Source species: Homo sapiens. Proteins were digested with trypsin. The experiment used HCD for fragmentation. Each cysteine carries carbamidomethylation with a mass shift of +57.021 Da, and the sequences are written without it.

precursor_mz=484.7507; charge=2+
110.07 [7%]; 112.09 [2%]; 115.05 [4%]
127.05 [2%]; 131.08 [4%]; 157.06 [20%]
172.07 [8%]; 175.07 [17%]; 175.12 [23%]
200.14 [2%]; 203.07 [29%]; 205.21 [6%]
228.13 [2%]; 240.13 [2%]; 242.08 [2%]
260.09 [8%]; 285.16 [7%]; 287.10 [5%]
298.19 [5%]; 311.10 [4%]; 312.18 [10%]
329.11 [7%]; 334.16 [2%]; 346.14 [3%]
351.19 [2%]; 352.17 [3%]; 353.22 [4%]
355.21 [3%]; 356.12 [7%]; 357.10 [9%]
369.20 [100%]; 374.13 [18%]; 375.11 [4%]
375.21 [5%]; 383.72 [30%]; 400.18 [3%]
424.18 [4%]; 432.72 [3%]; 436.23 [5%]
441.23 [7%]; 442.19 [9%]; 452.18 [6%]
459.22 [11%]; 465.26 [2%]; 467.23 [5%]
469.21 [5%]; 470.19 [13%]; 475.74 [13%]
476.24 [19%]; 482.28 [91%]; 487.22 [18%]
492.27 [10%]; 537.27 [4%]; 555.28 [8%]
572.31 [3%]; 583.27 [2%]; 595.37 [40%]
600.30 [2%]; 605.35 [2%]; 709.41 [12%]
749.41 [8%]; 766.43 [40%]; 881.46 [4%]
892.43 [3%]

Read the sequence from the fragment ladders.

The precursor's neutral mass is 967.487 Da, given m/z 484.7507 and charge 2+.

y series read C-terminus first; origin at water plus a proton (19.018):
y1 175.12: +156.10 = R
y2 312.18: +137.06 = H
y3 369.20: +57.02 = G
y4 482.28: +113.08 = L/I
y5 595.37: +113.09 = L/I
y6 709.41: +114.04 = N
y7 766.43: +57.02 = G
y8 881.46: +115.03 = D
MH+ exceeds the last y ion by 87.03, corresponding to S

b ladder as read from the N-terminus, with a proton (1.007) as the base:
b2 203.07: +202.06 = a gap that fits A + M, or D + S (order open)
b3 260.09: +57.02 = G
b4 374.13: +114.04 = N
b5 487.22: +113.09 = L/I
b6 600.30: +113.08 = L/I
Spacing between the final b ion and MH+ minus water: 350.18 = a stretch of undetermined residues

With a calculated mass of 967.484 Da, SDGNLIGHR is the matched peptide. Telling L from I takes more than these masses.

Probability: 99%
Fragment assignments: y1+ (175.12) | y2+ (312.18) | y3+ (369.20) | y4+ (482.28) | y5+ (595.37) | y5++ (298.19) | y6+ (709.41) | y6++ (355.21) | y7+ (766.43) | y7++ (383.72) | y8+ (881.46) | y8++ (441.23) | b2+ (203.07) | b3+ (260.09) | b4+ (374.13) | b5+ (487.22) | b6+ (600.30) | y3-H2O+ (351.19) | y3-NH3+ (352.17) | y4-NH3+ (465.26) | y7-NH3+ (749.41) | y7-NH3++ (375.21) | y8-NH3++ (432.72) | b3-H2O+ (242.08) | b4-H2O+ (356.12) | b4-NH3+ (357.10) | b5-H2O+ (469.21) | b5-NH3+ (470.19) | b6-NH3+ (583.27) | a2+ (175.07) | a4+ (346.14) | a5+ (459.22) | a6+ (572.31) | precursor-H2O++ (475.74) | precursor-NH3++ (476.24) | internal-GN (172.07) | internal-NL-CO (200.14) | internal-NL (228.13) | internal-GNL (285.16) | internal-DGN (287.10) | internal-DGNL (400.18) | Imm-H (110.07) | Imm-R-NH3 (112.09)